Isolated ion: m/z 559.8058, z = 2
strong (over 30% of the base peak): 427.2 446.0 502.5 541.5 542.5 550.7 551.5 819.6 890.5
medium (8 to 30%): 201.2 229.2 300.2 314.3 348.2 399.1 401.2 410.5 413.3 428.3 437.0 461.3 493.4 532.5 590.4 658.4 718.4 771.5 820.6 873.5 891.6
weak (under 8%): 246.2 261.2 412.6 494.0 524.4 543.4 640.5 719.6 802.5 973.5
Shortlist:
#1 DLATKELSNK | secure
Molecular formula: C47H83N13O18 | Theoretical neutral mass: 1117.5979 Da | Matched intensity: 64% | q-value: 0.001 | Species: Bacteroides thetaiotaomicron
Interpreted peaks:
ion	m/z
y2	261.2
y3	348.2
y4	461.3
y5	590.4
y6	718.4
y7	819.6
y7^2	410.5
y8	890.5
y8^2	446.0
y9^2	502.5
b2	229.2
b3	300.2
b4	401.2
b6	658.4
b7	771.5
y7-17	802.5
y8-17	873.5
y8-18^2	437.0
y9-18^2	493.4
b6-18	640.5
a2	201.2
precursor-18^2	550.7
y6+i	719.6
y7+i	820.6
y8+i	891.6

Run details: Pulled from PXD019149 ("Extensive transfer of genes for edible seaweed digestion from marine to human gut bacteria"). This one is from Bacteroides thetaiotaomicron. Sample details: strain: 3731. The proteins had been digested by trypsin. Instrument of acquisition: LTQ Orbitrap Classic. MS2 resolution: low (0.5 m/z tolerance).